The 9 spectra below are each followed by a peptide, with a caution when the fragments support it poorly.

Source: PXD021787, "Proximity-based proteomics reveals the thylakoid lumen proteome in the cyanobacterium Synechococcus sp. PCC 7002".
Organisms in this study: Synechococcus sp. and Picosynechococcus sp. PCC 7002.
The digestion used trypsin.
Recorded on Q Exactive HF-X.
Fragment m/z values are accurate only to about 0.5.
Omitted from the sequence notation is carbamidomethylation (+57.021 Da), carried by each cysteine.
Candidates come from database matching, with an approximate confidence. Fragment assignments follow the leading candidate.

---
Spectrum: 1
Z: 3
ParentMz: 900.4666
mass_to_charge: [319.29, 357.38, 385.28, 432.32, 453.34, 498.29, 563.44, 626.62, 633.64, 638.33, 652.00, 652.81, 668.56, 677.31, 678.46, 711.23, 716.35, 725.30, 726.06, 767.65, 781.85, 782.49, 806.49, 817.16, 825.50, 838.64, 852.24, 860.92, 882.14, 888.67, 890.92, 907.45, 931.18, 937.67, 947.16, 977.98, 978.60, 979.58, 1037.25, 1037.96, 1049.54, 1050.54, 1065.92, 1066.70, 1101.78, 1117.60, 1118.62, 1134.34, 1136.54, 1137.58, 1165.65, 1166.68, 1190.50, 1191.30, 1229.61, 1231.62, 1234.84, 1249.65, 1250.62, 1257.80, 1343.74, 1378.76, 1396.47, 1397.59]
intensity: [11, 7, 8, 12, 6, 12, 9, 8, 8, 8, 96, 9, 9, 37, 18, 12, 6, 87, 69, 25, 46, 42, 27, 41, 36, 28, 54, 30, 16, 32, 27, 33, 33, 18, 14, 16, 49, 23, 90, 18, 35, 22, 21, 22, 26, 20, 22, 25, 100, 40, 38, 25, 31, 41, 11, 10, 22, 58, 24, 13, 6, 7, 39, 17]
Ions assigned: 319.29 [y3 +SGR]; 432.32 [y4 +I]; 563.44 [y5 +M]; 677.31 [y6 +N]; 806.49 [y7 +E]; 907.45 [y8 +T]; 978.60 [y9 +A]; 1049.54 [y10 +A]; 1136.54 [y11 +S]; 1249.65 [y12 +I]; 767.65 [y14++ +HF]; 817.16 [y15++ +V]; 931.18 [y17++ +VE]; 1037.25 [y19++ +PD]; 1257.80 [y23++]; 385.28 [b4]; 498.29 [b5 +L]; 937.67 [b9]; 1066.70 [b10 +E]; 1165.65 [b11 +V]; 652.00 [b12++ +H]; 725.30 [b13++ +F]; 781.85 [b14++ +I]; 825.50 [b15++ +S]; 860.92 [b16++ +A]; 947.16 [b18++ +AT]; 1134.34 [b21++ +ENM]; 1190.50 [b22++ +I]; 1118.62 [y11-H2O]; 1231.62 [y12-H2O]; 1378.76 [y13-H2O]; 716.35 [b13-H2O++]; 357.38 [a4]; 678.46 [y6 isotope]; 979.58 [y9 isotope]; 1050.54 [y10 isotope]; 1137.58 [y11 isotope]; 1166.68 [b11 isotope]; 1250.62 [y12 isotope]
Sequence: AIAELKPDVEVHFISAATENMISGR picked at isotope +1
P(correct): 0.99

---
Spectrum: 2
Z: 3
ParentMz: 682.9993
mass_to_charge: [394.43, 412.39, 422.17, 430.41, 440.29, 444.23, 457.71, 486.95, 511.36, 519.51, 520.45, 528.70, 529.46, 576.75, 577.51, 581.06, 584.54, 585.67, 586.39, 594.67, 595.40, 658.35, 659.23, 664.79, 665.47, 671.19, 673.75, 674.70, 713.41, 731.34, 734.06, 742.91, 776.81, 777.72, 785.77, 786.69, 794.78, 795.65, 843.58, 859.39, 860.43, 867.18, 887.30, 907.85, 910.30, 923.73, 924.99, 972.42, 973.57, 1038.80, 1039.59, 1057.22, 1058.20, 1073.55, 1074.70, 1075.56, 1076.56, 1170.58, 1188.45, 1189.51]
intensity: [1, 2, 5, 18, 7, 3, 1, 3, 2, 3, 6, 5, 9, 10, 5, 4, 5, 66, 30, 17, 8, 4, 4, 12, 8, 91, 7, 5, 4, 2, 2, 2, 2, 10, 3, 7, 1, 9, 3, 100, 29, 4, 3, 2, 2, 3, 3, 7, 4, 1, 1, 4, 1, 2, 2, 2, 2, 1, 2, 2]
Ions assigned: 859.39 [y7]; 430.41 [y7++]; 972.42 [y8 +L]; 1073.55 [y9 +T]; 581.06 [y10++ +S]; 795.65 [y15++]; 658.35 [b6]; 887.30 [b9 +TGA]; 444.23 [b9++]; 1075.56 [b11 +ST]; 594.67 [b12++ +L]; 440.29 [b4-H2O]; 529.46 [b11-H2O++]; 585.67 [b12-H2O++]; 860.43 [y7 isotope]; 973.57 [y8 isotope]; 1076.56 [b11 isotope]
Sequence: EQSISITGASTLPN(deam)EEVDR
P(correct): 0.80
Alternatives: other 0.20

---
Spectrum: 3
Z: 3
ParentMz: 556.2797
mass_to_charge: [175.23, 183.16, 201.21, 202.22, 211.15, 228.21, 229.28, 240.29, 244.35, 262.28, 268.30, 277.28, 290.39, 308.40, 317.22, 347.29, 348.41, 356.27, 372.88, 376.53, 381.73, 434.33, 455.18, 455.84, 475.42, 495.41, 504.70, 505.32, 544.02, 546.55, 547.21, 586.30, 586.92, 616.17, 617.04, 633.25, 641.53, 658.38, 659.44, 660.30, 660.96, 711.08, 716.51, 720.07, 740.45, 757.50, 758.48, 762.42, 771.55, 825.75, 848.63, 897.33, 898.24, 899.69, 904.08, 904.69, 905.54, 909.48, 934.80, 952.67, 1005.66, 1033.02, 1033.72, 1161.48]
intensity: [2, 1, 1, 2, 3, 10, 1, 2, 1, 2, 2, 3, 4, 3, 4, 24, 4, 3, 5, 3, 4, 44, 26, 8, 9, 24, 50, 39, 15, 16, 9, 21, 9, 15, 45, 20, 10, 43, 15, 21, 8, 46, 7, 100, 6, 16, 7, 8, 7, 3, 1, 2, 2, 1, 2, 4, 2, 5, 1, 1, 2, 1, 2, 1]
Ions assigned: 175.23 [y1 +R]; 347.29 [y3 +GD]; 434.33 [y4 +S]; 505.32 [y5 +A]; 633.25 [y6 +Q]; 317.22 [y6++]; 762.42 [y7 +E]; 381.73 [y7++]; 909.48 [y8 +F]; 455.18 [y8++]; 504.70 [y9++ +V]; 586.30 [y10++ +Y]; 720.07 [y13++ +PGL]; 228.21 [b2 +IN]; 495.41 [b5 +PGL]; 658.38 [b6 +Y]; 757.50 [b7 +V]; 904.69 [b8 +F]; 617.04 [b11++ +EQA]; 660.30 [b12++ +S]; 372.88 [y7-H2O++]; 711.08 [y13-H2O++]; 211.15 [b2-NH3]; 740.45 [b7-NH3]; 659.44 [b6 isotope]; 758.48 [b7 isotope]; 905.54 [b8 isotope]
Sequence: INPGLYVFEQASGDR picked at isotope +1
P(correct): 0.99

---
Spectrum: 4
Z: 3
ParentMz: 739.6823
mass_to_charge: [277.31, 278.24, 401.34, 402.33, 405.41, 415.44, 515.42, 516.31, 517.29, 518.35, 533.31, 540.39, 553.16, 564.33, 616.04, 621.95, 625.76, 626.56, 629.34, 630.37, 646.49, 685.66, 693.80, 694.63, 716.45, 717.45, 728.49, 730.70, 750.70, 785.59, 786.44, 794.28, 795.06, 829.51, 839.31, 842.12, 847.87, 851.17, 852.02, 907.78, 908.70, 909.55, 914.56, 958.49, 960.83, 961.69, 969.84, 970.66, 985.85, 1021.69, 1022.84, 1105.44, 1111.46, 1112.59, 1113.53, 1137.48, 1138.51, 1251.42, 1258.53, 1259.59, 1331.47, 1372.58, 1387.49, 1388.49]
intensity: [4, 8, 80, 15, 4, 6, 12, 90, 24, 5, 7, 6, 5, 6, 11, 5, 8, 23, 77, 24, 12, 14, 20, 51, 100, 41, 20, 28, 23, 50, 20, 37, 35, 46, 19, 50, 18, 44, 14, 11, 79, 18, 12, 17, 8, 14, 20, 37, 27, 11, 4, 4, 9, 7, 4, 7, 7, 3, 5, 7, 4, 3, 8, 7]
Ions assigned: 401.34 [y3 +PER]; 516.31 [y4 +D]; 629.34 [y5 +L]; 716.45 [y6 +S]; 829.51 [y7 +L]; 415.44 [y7++]; 958.49 [y8 +E]; 839.31 [y13++]; 969.84 [y15++ +FD]; 278.24 [b2 +YN]; 540.39 [b4 +FD]; 1111.46 [b8]; 1258.53 [b9 +F]; 694.63 [b10++ +E]; 750.70 [b11++ +L]; 794.28 [b12++ +S]; 851.17 [b13++ +L]; 908.70 [b14++ +D]; 1021.69 [b16++ +PE]; 785.59 [b12-H2O++]; 842.12 [b13-H2O++]; 402.33 [y3 isotope]; 517.29 [y4 isotope]; 630.37 [y5 isotope]; 717.45 [y6 isotope]; 1112.59 [b8 isotope]
Sequence: YNFDWEKQFELSLDPER picked at isotope +1
P(correct): 0.99

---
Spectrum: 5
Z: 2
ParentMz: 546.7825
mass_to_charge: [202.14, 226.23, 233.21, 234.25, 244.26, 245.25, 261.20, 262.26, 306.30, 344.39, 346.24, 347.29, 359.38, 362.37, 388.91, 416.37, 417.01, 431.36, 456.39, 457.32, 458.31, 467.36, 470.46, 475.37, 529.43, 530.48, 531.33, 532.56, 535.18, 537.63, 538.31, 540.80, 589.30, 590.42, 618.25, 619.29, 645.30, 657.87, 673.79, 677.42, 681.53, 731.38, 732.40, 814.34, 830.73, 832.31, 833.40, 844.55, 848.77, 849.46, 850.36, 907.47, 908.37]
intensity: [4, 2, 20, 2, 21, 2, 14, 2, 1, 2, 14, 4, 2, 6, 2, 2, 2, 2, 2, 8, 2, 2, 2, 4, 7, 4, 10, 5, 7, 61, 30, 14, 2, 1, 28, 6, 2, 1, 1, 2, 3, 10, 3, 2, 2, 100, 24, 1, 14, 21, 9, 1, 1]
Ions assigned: 244.26 [y2 +PK]; 531.33 [y5 +N(deam)GD]; 618.25 [y6 +S]; 731.38 [y7 +I]; 832.31 [y8 +T]; 261.20 [b2 +FI]; 362.37 [b3 +T]; 475.37 [b4 +I]; 677.42 [b6 +SN(deam)]; 849.46 [b8 +GD]; 226.23 [y2-H2O]; 457.32 [b4-H2O]; 233.21 [a2]; 537.63 [precursor-H2O++]; 458.31 [b4-H2O isotope]; 619.29 [y6 isotope]; 732.40 [y7 isotope]; 833.40 [y8 isotope]; 850.36 [b8 isotope]
Sequence: FITISN(deam)GDPK
P(correct): 0.98

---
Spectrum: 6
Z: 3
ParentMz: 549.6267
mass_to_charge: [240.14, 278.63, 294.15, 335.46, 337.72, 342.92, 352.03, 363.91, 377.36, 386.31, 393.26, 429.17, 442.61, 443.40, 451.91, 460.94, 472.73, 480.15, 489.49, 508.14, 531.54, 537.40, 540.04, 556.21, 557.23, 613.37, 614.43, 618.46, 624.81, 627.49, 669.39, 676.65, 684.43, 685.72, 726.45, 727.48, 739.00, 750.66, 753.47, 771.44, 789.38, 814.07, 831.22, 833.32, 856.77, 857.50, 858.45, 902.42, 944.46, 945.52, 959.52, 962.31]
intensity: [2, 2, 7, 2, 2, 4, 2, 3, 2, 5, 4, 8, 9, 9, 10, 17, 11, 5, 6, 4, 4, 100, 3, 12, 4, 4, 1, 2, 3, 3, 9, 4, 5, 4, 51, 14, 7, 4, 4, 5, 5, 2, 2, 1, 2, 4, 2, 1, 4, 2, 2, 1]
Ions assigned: 294.15 [y2 +FK]; 393.26 [y3 +V]; 556.21 [y4 +Y]; 669.39 [y5 +I]; 726.45 [y6 +G]; 857.50 [y7 +M]; 429.17 [y7++]; 944.46 [y8 +S]; 472.73 [y8++]; 789.38 [b7]; 460.94 [b8++ +M]; 627.49 [b11++ +GIY]; 240.14 [b2-H2O]; 613.37 [b5-H2O]; 684.43 [b6-H2O]; 771.44 [b7-H2O]; 451.91 [b8-H2O++]; 557.23 [y4 isotope]; 614.43 [b5-H2O isotope]; 727.48 [y6 isotope]; 858.45 [y7 isotope]; 945.52 [y8 isotope]
Sequence: EKPYIASMGIYVFK picked at isotope +1
P(correct): 0.99

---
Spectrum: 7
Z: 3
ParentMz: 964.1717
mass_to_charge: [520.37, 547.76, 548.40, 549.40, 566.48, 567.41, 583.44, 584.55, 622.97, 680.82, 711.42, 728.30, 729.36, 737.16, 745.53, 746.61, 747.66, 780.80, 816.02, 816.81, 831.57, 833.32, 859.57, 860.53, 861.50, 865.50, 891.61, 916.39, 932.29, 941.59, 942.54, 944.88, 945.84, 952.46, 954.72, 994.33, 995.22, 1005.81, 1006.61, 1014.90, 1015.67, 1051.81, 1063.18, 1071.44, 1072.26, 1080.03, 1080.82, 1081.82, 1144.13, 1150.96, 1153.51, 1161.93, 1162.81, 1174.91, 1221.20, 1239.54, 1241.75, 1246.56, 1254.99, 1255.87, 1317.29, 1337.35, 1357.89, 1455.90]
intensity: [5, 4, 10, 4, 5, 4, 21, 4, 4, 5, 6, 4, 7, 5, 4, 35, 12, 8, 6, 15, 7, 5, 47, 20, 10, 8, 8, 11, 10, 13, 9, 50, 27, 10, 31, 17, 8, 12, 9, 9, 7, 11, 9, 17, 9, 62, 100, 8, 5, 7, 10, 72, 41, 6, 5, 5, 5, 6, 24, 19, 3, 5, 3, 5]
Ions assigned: 583.44 [y5]; 746.61 [y6 +Y]; 859.57 [y7 +I]; 622.97 [y11++]; 737.16 [y13++ +ID]; 780.80 [y14++ +S]; 816.02 [y15++ +A]; 865.50 [y16++ +V]; 916.39 [y17++ +T]; 944.88 [y18++ +G]; 994.33 [y19++ +V]; 1051.81 [y20++ +D]; 1080.03 [y21++ +G]; 1161.93 [y22++ +Y]; 1254.99 [y23++ +W]; 729.36 [b5]; 1014.90 [b19++]; 954.72 [y8-H2O]; 1455.90 [y13-NH3]; 548.40 [b4-H2O]; 711.42 [b5-H2O]; 1239.54 [b11-H2O]; 1144.13 [b21-H2O++]; 1071.44 [b20++ or y21-H2O++]; 1153.51 [b21++ or y22-NH3++]; 549.40 [b4-H2O isotope]; 584.55 [y5 isotope]; 747.66 [y6 isotope]; 860.53 [y7 isotope]
Sequence: ESYWYGDVGTVASIDKSGIIYPVIVR picked at isotope +3
P(correct): 0.99

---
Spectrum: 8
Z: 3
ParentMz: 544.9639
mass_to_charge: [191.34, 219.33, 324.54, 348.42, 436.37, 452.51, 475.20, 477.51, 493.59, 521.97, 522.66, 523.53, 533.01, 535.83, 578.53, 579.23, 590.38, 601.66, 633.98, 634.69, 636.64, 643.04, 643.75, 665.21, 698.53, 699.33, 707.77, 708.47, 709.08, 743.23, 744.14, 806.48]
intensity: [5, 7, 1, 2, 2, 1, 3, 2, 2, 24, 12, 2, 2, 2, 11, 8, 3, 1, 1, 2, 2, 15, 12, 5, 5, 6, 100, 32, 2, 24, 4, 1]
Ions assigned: 493.59 [y8++]; 521.97 [y9++ +G]; 578.53 [y10++ +L]; 643.04 [y11++ +E]; 707.77 [y12++ +E]; 743.23 [y13++ +A]; 219.33 [b2 +FA]; 590.38 [b5 +EEL]; 698.53 [y12-H2O++]; 191.34 [a2]
Sequence: FAEELGDRLNLNLK picked at isotope +1
P(correct): 0.99

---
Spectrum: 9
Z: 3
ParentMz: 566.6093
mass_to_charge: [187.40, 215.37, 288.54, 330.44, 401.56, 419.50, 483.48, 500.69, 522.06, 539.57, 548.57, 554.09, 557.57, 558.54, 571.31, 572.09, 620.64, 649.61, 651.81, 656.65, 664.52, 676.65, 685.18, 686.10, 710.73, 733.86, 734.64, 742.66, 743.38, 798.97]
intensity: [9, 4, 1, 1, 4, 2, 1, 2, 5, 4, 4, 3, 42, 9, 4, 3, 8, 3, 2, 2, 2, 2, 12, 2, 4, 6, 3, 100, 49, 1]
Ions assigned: 401.56 [y3 +LLR]; 500.69 [y4 +V]; 557.57 [y5 +G]; 620.64 [y12++]; 685.18 [y13++ +E]; 742.66 [y14++ +D]; 215.37 [b2 +TL]; 522.06 [b10++]; 571.31 [b11++ +V]; 649.61 [b13++ +GV]; 539.57 [y5-H2O]; 187.40 [a2]; 558.54 [y5 isotope]
Sequence: TLDEGM(ox)AGDNVGVLLR plus a sodium ion in place of a proton (+21.982 Da), site not determined
P(correct): 0.90